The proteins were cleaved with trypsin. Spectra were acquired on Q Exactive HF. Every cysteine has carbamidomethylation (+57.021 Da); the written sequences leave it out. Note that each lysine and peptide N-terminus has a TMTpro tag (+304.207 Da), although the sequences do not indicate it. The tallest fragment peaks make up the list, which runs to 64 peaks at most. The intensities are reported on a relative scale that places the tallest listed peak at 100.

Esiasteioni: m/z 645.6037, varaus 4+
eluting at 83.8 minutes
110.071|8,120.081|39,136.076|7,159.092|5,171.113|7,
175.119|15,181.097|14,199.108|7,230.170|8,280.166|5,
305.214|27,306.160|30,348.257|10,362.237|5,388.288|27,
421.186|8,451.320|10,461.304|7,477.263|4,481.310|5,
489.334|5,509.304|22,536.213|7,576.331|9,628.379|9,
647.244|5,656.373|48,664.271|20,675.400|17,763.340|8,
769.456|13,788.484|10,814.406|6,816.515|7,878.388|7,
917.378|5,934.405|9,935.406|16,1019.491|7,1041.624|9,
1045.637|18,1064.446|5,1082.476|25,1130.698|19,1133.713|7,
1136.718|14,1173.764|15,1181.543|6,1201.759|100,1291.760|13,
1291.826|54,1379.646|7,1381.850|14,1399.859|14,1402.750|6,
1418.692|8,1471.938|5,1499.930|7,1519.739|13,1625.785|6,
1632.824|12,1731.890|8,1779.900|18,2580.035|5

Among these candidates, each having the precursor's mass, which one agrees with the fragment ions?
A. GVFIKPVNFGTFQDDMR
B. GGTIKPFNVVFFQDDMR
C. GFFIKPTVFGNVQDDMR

Answer: C

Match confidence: very strong, 99%
Fragment assignments: 1201.759 is b5, 656.373 is b3, 120.081 is imm(F), 306.160 is y2, 305.214 is tag ion, 509.304 is b2, 664.271 is y5, 175.119 is y1, 1173.764 is a5, 1381.850 is b7-H2O, 181.097 is internal PT-H2O, 1399.859 is b7, 769.456 is b4, 934.405 is y8, 628.379 is a3, 763.340 is y6, 421.186 is y3, 171.113 is internal PT-CO, 199.108 is internal PT, 536.213 is y4, 917.378 is y8-NH3, 647.244 is y5-NH3, 362.237 is b1, 1064.446 is y9-NH3, 481.310 is a2